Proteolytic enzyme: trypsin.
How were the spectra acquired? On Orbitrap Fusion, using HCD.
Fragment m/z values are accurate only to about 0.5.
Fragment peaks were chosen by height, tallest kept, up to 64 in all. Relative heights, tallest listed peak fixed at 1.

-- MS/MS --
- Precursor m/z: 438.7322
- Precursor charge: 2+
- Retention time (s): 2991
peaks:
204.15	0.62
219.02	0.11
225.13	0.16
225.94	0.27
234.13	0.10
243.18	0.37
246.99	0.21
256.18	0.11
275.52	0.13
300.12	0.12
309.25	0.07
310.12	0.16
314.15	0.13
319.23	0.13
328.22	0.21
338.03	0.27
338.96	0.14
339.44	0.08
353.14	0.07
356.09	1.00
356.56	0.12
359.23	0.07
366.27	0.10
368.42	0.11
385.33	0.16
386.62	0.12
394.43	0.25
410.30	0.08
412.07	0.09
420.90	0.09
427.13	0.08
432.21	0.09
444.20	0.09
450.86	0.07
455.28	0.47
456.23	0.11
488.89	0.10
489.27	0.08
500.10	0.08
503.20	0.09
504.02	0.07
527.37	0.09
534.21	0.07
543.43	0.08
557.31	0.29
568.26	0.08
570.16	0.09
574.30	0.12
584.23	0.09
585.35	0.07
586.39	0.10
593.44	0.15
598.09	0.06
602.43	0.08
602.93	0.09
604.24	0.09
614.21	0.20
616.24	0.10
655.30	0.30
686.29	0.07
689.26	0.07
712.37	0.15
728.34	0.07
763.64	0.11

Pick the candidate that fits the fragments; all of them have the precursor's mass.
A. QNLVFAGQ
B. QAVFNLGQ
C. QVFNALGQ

Best fit: A
How many b and y ions does each candidate match? 6 for A, 1 for B and 2 for C.

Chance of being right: 95%
Ion assignments: y2 = 204.15 | b2 = 243.18 | b3 = 356.09 | b4 = 455.28 | b5 = 602.43 | b2-H2O = 225.13 | b7-H2O = 712.37 | a3 = 328.22 | b4 iso1 = 456.23